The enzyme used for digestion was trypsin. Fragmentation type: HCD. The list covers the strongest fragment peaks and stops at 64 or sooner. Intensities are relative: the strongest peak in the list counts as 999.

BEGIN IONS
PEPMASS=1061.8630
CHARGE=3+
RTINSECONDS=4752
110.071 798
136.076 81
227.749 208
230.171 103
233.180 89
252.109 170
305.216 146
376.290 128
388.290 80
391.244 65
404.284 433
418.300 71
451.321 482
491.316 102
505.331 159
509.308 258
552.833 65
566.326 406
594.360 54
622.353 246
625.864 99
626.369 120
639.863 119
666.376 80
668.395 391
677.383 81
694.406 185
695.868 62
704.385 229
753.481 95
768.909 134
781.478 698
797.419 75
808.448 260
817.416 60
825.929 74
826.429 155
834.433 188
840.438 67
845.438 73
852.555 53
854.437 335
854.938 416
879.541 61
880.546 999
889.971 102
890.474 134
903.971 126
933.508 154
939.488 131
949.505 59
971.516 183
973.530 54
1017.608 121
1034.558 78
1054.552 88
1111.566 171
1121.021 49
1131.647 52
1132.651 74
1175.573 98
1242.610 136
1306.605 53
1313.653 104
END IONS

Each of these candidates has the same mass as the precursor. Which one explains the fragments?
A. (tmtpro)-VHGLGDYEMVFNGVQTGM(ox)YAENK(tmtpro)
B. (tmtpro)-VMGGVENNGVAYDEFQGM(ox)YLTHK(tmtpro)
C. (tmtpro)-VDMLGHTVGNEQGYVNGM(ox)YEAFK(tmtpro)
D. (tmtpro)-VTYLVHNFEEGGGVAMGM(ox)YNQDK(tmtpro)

Candidate D. Series b and y, matched ions: 4 for A, 2 for B, 2 for C and 23 for D.

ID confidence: 95%
Labelled peaks:
  110.071 immonium H
  136.076 immonium Y
  252.109 internal HN
  305.216 whole tag
  376.290 a1
  404.284 b1
  451.321 y1
  505.331 b2
  509.308 b6++
  566.326 b7++
  639.863 b8++
  668.395 b3
  677.383 y3-NH3
  694.406 y3
  695.868 b9-NH3++
  704.385 b9++
  753.481 a4
  768.909 b10++
  781.478 b4
  797.419 b11++
  808.448 y4
  817.416 b12-NH3++
  825.929 b12++
  845.438 b13-H2O++
  852.555 a5
  854.437 b13++
  854.938 b13++ 13C
  880.546 b5
  903.971 b14++
  939.488 b15++
  971.516 y5
  1017.608 b6
  1054.552 y6-CH4SO
  1111.566 y7-CH4SO
  1131.647 b7
  1175.573 y7
  1242.610 y8-CH4SO
  1306.605 y8
  1313.653 y9-CH4SO